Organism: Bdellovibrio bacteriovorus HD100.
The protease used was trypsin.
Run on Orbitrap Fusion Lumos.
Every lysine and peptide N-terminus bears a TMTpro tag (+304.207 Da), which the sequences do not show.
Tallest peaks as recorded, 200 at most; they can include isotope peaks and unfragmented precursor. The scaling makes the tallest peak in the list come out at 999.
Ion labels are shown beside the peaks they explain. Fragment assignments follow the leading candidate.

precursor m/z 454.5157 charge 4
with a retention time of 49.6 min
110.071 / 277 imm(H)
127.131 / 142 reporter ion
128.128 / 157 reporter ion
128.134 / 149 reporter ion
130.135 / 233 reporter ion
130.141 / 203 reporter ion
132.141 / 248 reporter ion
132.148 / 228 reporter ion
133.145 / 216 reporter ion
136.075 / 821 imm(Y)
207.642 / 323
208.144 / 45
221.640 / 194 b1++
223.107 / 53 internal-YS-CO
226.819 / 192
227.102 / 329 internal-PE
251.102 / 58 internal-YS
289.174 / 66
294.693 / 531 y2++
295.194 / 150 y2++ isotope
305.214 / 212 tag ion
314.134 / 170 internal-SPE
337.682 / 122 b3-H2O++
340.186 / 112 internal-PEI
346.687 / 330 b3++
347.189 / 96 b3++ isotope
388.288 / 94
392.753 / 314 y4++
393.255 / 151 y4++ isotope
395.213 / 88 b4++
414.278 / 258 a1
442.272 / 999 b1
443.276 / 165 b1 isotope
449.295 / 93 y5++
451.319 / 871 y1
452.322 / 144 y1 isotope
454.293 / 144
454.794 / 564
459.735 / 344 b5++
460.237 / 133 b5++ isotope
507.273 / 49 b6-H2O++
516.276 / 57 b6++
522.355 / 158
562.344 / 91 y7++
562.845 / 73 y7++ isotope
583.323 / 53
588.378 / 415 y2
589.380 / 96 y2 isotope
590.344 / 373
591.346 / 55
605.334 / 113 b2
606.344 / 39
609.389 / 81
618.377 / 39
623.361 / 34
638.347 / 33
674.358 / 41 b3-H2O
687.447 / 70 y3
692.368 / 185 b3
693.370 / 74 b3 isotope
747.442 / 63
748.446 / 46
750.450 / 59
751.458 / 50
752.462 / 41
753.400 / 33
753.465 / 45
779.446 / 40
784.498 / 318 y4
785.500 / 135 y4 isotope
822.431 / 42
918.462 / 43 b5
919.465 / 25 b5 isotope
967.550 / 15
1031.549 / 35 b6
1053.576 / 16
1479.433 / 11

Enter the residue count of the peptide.
Length: 10 residues.

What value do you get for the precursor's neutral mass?
A neutral mass of 1814.034 Da follows from (m/z − 1.00728) × 4.

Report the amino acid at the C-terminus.
K, lysine.

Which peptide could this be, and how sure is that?
1) HYSPEIPVHK - very strong